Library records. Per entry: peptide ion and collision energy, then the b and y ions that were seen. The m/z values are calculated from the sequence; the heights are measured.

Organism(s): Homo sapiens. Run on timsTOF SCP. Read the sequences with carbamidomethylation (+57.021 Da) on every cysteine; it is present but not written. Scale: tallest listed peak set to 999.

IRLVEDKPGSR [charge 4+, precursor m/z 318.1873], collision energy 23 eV
<pre>
270.1924 = 873 b2
319.1725 = 575 y3
383.2765 = 494 b3
416.2252 = 999 y4
482.3449 = 227 b4
544.3202 = 353 y5
611.3875 = 242 b5
726.4145 = 101 b6
788.3897 = 217 y7
</pre>

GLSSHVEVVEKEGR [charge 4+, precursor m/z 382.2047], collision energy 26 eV
<pre>
361.1830 = 999 y3
473.2536 = 981 y8²⁺
489.2780 = 508 y4
618.3206 = 473 y5
717.3890 = 368 y6
945.5000 = 543 y8
</pre>

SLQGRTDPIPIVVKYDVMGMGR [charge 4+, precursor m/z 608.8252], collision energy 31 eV
<pre>
329.1819 = 504 b3
379.6932 = 681 b7²⁺
420.2024 = 469 y4
528.7519 = 999 y9²⁺
551.2429 = 389 y5
627.8203 = 451 y11²⁺
650.3113 = 451 y6
684.3623 = 769 y12²⁺
732.8887 = 725 y13²⁺
758.3792 = 557 b7
765.3382 = 575 y7
855.4319 = 292 b8
928.4016 = 203 y8
968.5160 = 203 b9
1056.4965 = 451 y9
</pre>

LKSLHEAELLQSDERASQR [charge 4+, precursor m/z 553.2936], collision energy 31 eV
<pre>
373.6988 = 296 y6²⁺
390.2096 = 459 y3
431.2123 = 938 y7²⁺
461.2467 = 662 y4
474.7283 = 622 y8²⁺
538.7576 = 764 y9²⁺
567.8295 = 469 b10²⁺
579.3613 = 622 b5
595.2996 = 683 y10²⁺
631.8588 = 449 b11²⁺
651.8417 = 999 y11²⁺
716.3630 = 418 y12²⁺
751.8815 = 235 y13²⁺
816.4028 = 92 y14²⁺
884.9323 = 601 y15²⁺
908.4836 = 367 b8
941.4743 = 285 y16²⁺
948.4493 = 102 y8
1021.5677 = 540 b9
</pre>

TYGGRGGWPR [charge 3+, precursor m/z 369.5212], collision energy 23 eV
<pre>
272.1717 = 271 y2
393.2119 = 396 y7²⁺
421.7226 = 999 y8²⁺
458.2510 = 185 y3
503.2543 = 543 y9²⁺
515.2725 = 233 y4
572.2939 = 304 y5
</pre>

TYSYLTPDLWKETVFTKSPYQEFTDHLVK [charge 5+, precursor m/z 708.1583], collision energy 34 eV
<pre>
265.1183 = 839 b2
352.1503 = 999 b3
359.2653 = 631 y3
496.3242 = 584 y4
515.2136 = 424 b4
611.3511 = 396 y5
640.3195 = 575 y10²⁺
688.8459 = 462 y11²⁺
712.3988 = 763 y6
732.3619 = 349 y12²⁺
749.3666 = 679 b12²⁺
796.4094 = 820 y13²⁺
799.8905 = 565 b13²⁺
846.9332 = 481 y14²⁺
859.4672 = 565 y7
941.4251 = 85 b8
988.5098 = 198 y8
1085.0468 = 339 y18²⁺
1376.6844 = 613 y11
</pre>

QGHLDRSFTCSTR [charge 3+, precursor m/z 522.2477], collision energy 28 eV
<pre>
276.1666 = 94 y2
323.1462 = 537 b3
354.1828 = 547 b6²⁺
363.1987 = 471 y3
507.7429 = 999 y8²⁺
523.2293 = 179 y4
565.2564 = 565 y9²⁺
621.7984 = 923 y10²⁺
624.2770 = 971 y5
690.3279 = 716 y11²⁺
718.8386 = 565 y12²⁺
858.3774 = 452 y7
</pre>